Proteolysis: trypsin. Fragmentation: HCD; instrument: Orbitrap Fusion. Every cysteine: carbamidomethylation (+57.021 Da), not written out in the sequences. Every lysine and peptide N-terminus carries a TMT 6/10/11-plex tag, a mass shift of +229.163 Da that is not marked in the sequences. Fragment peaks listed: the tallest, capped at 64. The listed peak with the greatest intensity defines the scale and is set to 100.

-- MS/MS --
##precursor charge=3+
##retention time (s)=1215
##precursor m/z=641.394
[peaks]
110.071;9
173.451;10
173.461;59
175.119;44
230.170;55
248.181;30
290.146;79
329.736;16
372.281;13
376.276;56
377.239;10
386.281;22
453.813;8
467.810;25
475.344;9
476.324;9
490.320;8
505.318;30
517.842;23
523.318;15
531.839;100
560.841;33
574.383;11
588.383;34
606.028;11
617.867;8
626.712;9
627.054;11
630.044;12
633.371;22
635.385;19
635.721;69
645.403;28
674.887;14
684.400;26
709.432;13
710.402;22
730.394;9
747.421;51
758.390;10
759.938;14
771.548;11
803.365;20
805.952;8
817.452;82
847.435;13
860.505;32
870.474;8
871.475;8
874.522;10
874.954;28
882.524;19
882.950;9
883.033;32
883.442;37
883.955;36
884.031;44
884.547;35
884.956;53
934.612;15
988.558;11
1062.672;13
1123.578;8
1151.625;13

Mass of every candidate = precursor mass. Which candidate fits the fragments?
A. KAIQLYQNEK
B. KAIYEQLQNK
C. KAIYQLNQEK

C

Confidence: 0.99
What each peak is: cleaved tag (230.170); b(2)^2+ (329.736); y(1) (376.276); b(3)^2+ (386.281); b(4)^2+ (467.810); y(2) (505.318); b(5)^2+ (531.839); b(6)^2+ (588.383); precursor-H2O^3+ (635.385); precursor-NH3^3+ (635.721); b(7)^2+ (645.403); b(8)^2+ (709.432); y(4)-NH3 (730.394); y(4) (747.421); b(3) (771.548); y(5) (860.505); b(4) (934.612); y(6) (988.558); b(5) (1062.672); y(7) (1151.625)